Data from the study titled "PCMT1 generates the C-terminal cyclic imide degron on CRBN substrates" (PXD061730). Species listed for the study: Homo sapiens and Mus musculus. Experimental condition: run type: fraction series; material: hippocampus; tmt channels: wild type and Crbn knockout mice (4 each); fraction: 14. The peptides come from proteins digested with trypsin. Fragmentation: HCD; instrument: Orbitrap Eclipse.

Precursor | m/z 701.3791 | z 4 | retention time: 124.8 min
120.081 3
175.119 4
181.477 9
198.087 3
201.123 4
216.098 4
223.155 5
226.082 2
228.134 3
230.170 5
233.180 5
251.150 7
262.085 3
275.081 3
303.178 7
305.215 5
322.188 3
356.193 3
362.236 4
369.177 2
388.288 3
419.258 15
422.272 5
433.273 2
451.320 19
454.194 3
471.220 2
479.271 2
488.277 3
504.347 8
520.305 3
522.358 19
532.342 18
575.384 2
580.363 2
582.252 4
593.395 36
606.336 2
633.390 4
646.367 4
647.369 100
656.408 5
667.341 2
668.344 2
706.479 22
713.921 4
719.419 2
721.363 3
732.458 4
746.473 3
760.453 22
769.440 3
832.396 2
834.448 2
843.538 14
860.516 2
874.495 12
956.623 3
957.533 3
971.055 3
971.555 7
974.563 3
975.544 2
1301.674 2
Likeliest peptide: [TMTpro]-GGIDINTC[Carbamidomethyl]NQNGLNALHLAAK[TMTpro] (90%)
Modified residues: a TMTpro tag on the N-terminus, carbamidomethylation on C8 and a TMTpro tag on K21
Formula: C107[13C]14H202N32[15N]4O37S
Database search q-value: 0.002
Residues whose order the peaks leave open: C8-N11, G12-A15
Fragment annotation:
| m/z | ion |
|---|---|
| 451.320 | y(1)+ |
| 522.358 | y(2)+ |
| 593.395 | y(3)+ |
| 706.479 | y(4)+ |
| 843.538 | y(5)+ |
| 422.272 | y(5)++ |
| 956.623 | y(6)+ |
| 656.408 | y(10)++ |
| 362.236 | b(1)+ |
| 419.258 | b(2)+ |
| 532.342 | b(3)+ |
| 647.369 | b(4)+ |
| 760.453 | b(5)+ |
| 874.495 | b(6)+ |
| 975.544 | b(7)+ |
| 575.384 | y(3)-H2O+ |
| 957.533 | b(7)-H2O+ |
| 504.347 | a(3)+ |
| 732.458 | a(5)+ |
| 198.087 | internal-NT-H2O |
| 216.098 | internal-NT |
| 223.155 | internal-LH-CO |
| 228.134 | internal-IN |
| 251.150 | internal-LH |
| 262.085 | internal-TC[Carbamidomethyl] |
| 275.081 | internal-C[Carbamidomethyl]N |
| 322.188 | internal-ALH |
| 356.193 | internal-GLNA |
| 305.215 | intact tag |